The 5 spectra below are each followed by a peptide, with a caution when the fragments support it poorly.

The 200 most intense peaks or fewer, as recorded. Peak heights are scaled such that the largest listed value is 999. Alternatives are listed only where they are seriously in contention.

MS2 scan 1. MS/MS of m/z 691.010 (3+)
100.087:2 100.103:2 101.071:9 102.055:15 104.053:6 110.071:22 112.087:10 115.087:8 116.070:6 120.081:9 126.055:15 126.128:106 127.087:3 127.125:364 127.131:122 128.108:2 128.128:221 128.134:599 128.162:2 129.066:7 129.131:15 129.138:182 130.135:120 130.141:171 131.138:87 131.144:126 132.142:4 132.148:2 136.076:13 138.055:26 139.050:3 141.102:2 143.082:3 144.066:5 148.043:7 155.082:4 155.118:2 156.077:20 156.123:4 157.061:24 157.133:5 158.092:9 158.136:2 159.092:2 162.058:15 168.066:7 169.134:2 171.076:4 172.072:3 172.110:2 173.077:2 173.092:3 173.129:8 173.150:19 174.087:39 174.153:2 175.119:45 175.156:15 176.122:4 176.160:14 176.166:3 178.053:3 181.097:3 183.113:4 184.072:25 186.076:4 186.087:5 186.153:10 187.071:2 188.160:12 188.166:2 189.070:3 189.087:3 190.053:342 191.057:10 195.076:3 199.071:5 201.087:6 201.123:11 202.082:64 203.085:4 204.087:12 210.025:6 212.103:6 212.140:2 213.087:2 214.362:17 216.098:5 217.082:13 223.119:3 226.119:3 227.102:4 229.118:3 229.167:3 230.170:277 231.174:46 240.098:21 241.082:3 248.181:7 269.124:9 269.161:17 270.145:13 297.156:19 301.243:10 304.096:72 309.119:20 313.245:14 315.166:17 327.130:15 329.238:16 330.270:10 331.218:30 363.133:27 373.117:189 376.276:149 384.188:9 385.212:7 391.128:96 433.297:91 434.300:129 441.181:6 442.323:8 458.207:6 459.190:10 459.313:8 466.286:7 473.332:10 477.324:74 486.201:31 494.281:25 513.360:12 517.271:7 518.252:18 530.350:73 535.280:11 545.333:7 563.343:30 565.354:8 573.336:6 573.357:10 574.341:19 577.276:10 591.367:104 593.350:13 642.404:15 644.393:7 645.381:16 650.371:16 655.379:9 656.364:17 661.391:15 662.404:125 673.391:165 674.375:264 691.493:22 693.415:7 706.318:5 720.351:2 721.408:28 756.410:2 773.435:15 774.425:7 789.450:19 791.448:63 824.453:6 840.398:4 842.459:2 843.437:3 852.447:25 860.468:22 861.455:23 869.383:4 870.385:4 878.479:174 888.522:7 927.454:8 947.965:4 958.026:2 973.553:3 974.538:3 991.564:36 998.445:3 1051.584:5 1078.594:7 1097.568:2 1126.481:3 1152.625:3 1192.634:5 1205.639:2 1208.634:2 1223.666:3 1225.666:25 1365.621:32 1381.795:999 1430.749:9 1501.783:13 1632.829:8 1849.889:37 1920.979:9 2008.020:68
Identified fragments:
* 175.119 = y1
* 577.276 = y5
* 706.318 = y6
* 869.383 = y7
* 1126.481 = y9
* 329.238 = b1
* 442.323 = b2
* 513.360 = b3
* 642.404 = b4
* 158.092 = y1-17
* 1365.621 = y11-64
* 1430.749 = b10-64
* 1501.783 = b11-64
* 1632.829 = b12-64
* 840.398 = b12-17^2
* 301.243 = a1
* 101.071 = imm Q
* 102.055 = imm E
* 104.053 = imm M
* 112.087 = imm R-17
* 136.076 = imm Y
* 230.170 = cleaved tag
* 126.128 = tag reporter
* 127.125 = tag reporter
* 127.131 = tag reporter
* 128.128 = tag reporter
* 128.134 = tag reporter
* 129.131 = tag reporter
* 129.138 = tag reporter
* 130.135 = tag reporter
* 130.141 = tag reporter
* 131.138 = tag reporter
* 131.144 = tag reporter
* 132.142 = tag reporter M+1
* 132.148 = tag reporter M+1
* 176.122 = y1 M+1
* 231.174 = cleaved tag M+1
* 870.385 = y7 M+1
Top hit: [TMT6plex]-VLAEM[Oxidation]REQYEAMAER, probability 85%; else something else, probability 15%
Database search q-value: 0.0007
Protein: Keratin, type I cytoskeletal 13 (KRT13, P13646)
Location: 273-287
Precursor neutral mass: 2070.008 Da

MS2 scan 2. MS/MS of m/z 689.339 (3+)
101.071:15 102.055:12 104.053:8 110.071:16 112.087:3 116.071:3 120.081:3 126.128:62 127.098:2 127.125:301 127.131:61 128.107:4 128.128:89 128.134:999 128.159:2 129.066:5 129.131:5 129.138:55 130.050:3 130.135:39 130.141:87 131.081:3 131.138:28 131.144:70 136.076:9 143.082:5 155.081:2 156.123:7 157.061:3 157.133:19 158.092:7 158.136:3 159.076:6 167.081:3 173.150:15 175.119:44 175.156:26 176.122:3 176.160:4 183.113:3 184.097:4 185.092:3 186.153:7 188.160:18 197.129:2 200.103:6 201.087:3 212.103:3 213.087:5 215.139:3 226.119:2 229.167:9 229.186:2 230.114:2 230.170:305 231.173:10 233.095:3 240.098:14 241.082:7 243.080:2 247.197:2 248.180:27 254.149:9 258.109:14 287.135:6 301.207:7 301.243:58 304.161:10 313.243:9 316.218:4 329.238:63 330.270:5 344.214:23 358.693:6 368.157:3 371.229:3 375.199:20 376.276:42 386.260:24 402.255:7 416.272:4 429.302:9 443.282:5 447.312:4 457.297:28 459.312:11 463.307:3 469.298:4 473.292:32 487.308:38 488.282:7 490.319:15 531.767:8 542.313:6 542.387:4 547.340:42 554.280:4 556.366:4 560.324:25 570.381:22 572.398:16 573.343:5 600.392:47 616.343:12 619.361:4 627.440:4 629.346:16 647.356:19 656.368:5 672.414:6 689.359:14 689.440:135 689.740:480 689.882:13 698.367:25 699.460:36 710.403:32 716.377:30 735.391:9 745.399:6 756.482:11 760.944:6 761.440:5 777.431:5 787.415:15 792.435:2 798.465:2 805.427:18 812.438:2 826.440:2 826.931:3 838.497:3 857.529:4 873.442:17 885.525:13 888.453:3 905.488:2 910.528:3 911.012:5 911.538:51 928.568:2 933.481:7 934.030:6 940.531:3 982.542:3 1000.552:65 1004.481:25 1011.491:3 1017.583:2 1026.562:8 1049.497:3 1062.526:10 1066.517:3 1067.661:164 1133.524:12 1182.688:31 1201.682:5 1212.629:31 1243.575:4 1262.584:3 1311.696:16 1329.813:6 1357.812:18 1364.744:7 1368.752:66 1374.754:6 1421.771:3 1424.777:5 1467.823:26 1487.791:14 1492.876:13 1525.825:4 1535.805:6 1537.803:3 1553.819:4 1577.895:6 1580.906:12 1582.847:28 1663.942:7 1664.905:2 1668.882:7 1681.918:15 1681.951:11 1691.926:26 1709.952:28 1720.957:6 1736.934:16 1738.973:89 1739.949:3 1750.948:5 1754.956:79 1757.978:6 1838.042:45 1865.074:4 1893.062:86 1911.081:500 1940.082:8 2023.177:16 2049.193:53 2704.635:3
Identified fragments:
* 175.119 = y1
* 304.161 = y2
* 375.199 = y3
* 488.282 = y4
* 616.343 = y5
* 873.442 = y7
* 1004.481 = y8
* 1133.524 = y9
* 301.207 = b1
* 402.255 = b2
* 473.292 = b3
* 560.324 = b4
* 647.356 = b5
* 805.427 = b7
* 933.481 = b8
* 1062.526 = b9
* 158.092 = y1-17
* 287.135 = y2-17
* 1243.575 = y10-18
* 542.313 = b4-18
* 629.346 = b5-18
* 716.377 = b6-18
* 787.415 = b7-18
* 619.361 = a5
* 777.431 = a7
* 905.488 = a8
* 101.071 = imm Q
* 102.055 = imm E
* 104.053 = imm M
* 112.087 = imm R-17
* 230.170 = cleaved tag
* 126.128 = tag reporter
* 127.125 = tag reporter
* 127.131 = tag reporter
* 128.128 = tag reporter
* 128.134 = tag reporter
* 129.131 = tag reporter
* 129.138 = tag reporter
* 130.135 = tag reporter
* 130.141 = tag reporter
* 131.138 = tag reporter
* 131.144 = tag reporter
* 176.122 = y1 M+1
* 231.173 = cleaved tag M+1
Top hit: [TMT6plex]-ATASSSAQEMEQQLAER, probability 90%
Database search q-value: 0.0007
Protein: COP9 signalosome complex subunit 7b (COPS7B, Q9H9Q2)
Location: 222-238
Precursor neutral mass: 2064.995 Da

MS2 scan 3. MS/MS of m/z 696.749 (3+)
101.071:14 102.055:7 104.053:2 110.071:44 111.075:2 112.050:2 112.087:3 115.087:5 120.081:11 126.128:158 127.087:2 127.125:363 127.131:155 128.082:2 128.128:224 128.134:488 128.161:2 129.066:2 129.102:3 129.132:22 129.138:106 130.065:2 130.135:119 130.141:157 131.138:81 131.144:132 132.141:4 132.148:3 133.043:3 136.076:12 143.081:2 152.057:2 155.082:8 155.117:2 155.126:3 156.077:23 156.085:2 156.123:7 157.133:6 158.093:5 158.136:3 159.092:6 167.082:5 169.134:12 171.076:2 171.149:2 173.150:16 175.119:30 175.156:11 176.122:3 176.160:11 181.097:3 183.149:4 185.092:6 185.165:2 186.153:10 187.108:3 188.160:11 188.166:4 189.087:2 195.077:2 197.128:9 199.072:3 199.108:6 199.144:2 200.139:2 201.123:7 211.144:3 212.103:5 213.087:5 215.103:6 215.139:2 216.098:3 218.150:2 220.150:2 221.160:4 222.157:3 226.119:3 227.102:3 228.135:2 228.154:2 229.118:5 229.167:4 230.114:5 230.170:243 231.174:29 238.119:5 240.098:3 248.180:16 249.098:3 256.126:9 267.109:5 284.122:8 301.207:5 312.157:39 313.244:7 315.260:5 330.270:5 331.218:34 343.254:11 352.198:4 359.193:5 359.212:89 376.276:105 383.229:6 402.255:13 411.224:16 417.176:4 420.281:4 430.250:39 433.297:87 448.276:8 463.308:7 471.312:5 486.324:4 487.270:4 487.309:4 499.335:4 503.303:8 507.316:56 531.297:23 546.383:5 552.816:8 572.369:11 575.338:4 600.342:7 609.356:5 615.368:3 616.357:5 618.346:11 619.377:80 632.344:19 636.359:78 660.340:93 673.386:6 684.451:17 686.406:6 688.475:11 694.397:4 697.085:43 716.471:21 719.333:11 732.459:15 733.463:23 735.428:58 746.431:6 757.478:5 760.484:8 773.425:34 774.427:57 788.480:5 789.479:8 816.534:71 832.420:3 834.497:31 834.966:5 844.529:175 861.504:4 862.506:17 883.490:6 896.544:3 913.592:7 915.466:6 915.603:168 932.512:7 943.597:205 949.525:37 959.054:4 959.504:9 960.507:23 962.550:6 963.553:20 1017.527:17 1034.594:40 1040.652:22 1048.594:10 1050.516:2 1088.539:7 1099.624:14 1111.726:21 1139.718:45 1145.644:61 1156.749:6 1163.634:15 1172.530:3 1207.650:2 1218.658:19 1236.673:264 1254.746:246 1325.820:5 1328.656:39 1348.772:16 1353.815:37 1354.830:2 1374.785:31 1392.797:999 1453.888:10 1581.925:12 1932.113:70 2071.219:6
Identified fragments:
* 376.276 = y1
* 507.316 = y2
* 636.359 = y3
* 735.428 = y4
* 834.497 = y5
* 949.525 = y6
* 1048.594 = y7
* 1145.644 = y8
* 359.212 = b1
* 716.471 = b2
* 844.529 = b3
* 943.597 = b4
* 1040.652 = b5
* 1139.718 = b6
* 1254.746 = b7
* 1353.815 = b8
* 1581.925 = b10
* 618.346 = y3-18
* 331.218 = a1
* 688.475 = a2
* 816.534 = a3
* 915.603 = a4
* 1111.726 = a6
* 1325.820 = a8
* 312.157 = internal PVD
* 411.224 = internal VPVD
* 101.071 = imm Q
* 102.055 = imm E
* 104.053 = imm M
* 230.170 = cleaved tag
* 126.128 = tag reporter
* 127.125 = tag reporter
* 127.131 = tag reporter
* 128.128 = tag reporter
* 128.134 = tag reporter
* 129.132 = tag reporter
* 129.138 = tag reporter
* 130.135 = tag reporter
* 130.141 = tag reporter
* 131.138 = tag reporter
* 131.144 = tag reporter
* 132.141 = tag reporter M+1
* 132.148 = tag reporter M+1
* 231.174 = cleaved tag M+1
Top hit: [TMT6plex]-EK[TMT6plex]QVPVDVVEMK[TMT6plex], probability 99%
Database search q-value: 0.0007
Protein: Eukaryotic translation initiation factor 3 subunit B (EIF3B, P55884)
Location: 551-562
Precursor neutral mass: 2087.225 Da

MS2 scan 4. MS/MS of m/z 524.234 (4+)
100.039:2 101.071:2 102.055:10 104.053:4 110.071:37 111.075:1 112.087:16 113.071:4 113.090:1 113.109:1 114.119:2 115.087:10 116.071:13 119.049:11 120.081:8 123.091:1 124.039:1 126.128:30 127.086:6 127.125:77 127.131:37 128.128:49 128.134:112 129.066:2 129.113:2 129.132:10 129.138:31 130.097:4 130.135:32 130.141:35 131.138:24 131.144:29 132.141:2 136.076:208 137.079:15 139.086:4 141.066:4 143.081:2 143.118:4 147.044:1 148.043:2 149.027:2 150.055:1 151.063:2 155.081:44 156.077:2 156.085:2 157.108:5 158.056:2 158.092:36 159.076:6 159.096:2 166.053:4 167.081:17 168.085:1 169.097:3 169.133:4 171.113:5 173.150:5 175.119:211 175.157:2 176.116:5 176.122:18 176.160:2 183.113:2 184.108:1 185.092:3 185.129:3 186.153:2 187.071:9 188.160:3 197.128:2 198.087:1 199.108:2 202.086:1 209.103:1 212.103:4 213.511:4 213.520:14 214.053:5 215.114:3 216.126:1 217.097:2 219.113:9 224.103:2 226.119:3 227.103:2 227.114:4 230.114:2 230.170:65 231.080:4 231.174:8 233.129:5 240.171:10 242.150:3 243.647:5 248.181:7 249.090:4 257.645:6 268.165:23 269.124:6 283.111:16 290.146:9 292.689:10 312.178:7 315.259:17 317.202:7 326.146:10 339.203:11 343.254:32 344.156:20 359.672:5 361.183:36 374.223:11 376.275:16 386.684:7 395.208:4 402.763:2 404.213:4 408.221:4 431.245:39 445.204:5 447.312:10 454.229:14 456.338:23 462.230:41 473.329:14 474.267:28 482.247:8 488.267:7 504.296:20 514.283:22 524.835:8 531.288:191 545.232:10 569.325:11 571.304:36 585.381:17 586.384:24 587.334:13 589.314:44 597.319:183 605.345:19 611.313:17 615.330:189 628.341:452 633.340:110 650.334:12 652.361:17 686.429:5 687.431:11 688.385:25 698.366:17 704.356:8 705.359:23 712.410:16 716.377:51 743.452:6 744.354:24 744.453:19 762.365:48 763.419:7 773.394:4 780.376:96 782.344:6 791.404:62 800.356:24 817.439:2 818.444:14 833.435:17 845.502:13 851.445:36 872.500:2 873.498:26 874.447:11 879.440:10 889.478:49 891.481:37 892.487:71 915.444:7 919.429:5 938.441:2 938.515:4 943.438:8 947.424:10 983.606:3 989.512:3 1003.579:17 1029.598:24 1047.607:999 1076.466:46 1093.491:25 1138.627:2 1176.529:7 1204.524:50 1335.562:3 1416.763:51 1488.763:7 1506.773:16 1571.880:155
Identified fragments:
* 175.119 = y1
* 312.178 = y2
* 800.356 = b5
* 947.424 = b6
* 1076.466 = b7
* 1204.524 = b8
* 157.108 = y1-18
* 158.092 = y1-17
* 782.344 = b5-18
* 317.202 = a1
* 919.429 = a6
* 1176.529 = a8
* 101.071 = imm Q
* 102.055 = imm E
* 104.053 = imm M
* 110.071 = imm H
* 112.087 = imm R-17
* 120.081 = imm F
* 129.113 = imm R
* 230.170 = cleaved tag
* 126.128 = tag reporter
* 127.125 = tag reporter
* 127.131 = tag reporter
* 128.128 = tag reporter
* 128.134 = tag reporter
* 129.132 = tag reporter
* 129.138 = tag reporter
* 130.135 = tag reporter
* 130.141 = tag reporter
* 131.138 = tag reporter
* 131.144 = tag reporter
* 111.075 = imm H M+1
* 113.090 = imm R-17 M+1
* 132.141 = tag reporter M+1
* 159.096 = y1-17 M+1
* 176.122 = y1 M+1
* 231.174 = cleaved tag M+1
Top hit: [TMT6plex]-DC[Carbamidomethyl]ASHFEQM[Oxidation]AAASMHR, probability 60%; else [TMT6plex]-DC[Carbamidomethyl]ASHFEQMAAASM[Oxidation]HR, probability 30%
Too few site-determining ions to place the modification firmly.
Protein: Sulfhydryl oxidase 1 (QSOX1, O00391)
Location: 451-466
Precursor neutral mass: 2092.907 Da

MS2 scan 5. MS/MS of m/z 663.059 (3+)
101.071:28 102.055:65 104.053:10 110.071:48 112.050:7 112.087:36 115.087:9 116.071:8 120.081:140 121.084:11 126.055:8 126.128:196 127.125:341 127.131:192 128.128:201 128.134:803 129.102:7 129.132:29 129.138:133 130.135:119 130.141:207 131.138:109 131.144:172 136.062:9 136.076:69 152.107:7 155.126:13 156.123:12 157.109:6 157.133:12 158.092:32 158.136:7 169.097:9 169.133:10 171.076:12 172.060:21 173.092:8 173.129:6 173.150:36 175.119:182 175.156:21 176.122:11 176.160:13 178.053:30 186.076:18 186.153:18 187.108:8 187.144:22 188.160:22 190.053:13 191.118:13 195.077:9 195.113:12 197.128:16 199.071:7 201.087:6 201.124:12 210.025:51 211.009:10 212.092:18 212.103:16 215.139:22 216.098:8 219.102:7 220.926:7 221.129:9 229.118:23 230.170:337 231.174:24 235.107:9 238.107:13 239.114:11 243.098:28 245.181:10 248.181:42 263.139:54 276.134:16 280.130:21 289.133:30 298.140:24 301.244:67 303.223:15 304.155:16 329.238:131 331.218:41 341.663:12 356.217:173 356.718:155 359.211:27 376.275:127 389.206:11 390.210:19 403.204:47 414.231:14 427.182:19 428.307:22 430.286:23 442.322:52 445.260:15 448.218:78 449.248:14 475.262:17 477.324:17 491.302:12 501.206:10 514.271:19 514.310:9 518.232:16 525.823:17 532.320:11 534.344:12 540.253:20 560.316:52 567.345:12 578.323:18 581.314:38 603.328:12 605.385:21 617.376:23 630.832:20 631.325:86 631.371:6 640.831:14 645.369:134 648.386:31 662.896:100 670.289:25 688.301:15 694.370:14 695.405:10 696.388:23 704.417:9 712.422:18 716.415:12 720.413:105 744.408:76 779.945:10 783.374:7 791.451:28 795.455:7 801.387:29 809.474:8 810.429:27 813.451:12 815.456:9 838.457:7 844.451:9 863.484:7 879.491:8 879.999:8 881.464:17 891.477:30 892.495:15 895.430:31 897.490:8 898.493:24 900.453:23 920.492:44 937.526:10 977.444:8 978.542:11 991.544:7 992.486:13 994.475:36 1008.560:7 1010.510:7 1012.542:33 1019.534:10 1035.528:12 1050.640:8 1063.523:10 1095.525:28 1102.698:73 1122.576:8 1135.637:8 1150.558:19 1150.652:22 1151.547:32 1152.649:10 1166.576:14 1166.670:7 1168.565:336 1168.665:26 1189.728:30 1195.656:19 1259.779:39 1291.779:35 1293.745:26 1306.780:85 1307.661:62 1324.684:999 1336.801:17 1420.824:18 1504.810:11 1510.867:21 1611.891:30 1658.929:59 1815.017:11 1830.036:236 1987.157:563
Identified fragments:
* 376.275 = y1
* 491.302 = y2
* 1050.640 = y5
* 525.823 = y5^2
* 1291.779 = y7
* 1420.824 = y8
* 1658.929 = y10
* 329.238 = b1
* 430.286 = b2
* 567.345 = b3
* 696.388 = b4
* 809.474 = b5
* 937.526 = b6
* 1008.560 = b7
* 1611.891 = b10
* 991.544 = b7-17
* 1122.576 = b8-17
* 301.244 = a1
* 1987.157 = parent
* 101.071 = imm Q
* 102.055 = imm E
* 104.053 = imm M
* 110.071 = imm H
* 230.170 = cleaved tag
* 126.128 = tag reporter
* 127.125 = tag reporter
* 127.131 = tag reporter
* 128.128 = tag reporter
* 128.134 = tag reporter
* 129.132 = tag reporter
* 129.138 = tag reporter
* 130.135 = tag reporter
* 130.141 = tag reporter
* 131.138 = tag reporter
* 131.144 = tag reporter
* 231.174 = cleaved tag M+1
Top hit: [TMT6plex]-VTHELQAMK[TMT6plex]DK[TMT6plex], probability 90%
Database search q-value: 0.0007
Protein: 26S proteasome regulatory subunit 6A (PSMC3, P17980)
Location: 62-72
Precursor neutral mass: 1986.155 Da

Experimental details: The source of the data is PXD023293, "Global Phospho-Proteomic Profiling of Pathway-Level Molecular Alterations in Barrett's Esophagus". Species: Homo sapiens. Enzymatic digestion was performed using trypsin. The mass spectrometer used for acquisition was Q Exactive HF-X. Multiply charged fragments may be listed at their singly charged m/z, since the data were charge-deconvoluted.